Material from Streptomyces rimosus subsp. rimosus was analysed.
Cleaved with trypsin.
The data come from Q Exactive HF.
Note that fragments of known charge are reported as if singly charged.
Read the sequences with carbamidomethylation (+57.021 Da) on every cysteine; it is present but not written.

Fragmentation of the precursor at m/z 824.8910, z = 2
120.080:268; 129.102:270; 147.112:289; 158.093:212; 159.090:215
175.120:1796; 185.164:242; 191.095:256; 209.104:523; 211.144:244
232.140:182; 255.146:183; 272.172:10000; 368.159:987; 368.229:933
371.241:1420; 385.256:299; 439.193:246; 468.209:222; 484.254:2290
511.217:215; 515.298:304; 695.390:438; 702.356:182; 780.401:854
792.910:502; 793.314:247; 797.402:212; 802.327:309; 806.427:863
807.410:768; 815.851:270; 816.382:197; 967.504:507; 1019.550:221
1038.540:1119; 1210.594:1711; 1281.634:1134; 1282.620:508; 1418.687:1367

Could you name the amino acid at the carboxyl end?
Arginine [R].

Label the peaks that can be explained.
175.120: y(1), 797.402: y(6), 967.504: y(8), 484.254: y(8)^2, 1038.540: y(9), 1210.594: y(11), 1281.634: y(12), 1418.687: y(13), 368.159: b(3), 439.193: b(4), 158.093: y(1)-17, 816.382: precursor-17^2

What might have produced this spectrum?
TEHAGDAGIVYCLSR (99%)

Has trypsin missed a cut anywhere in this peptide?
The peptide contains none.

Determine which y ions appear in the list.
y1, y6, y8, y9, y11, y12 and y13.

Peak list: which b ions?
b3 and b4.

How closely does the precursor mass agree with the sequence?
Expected m/z 824.8910; deviation 0.0 ppm.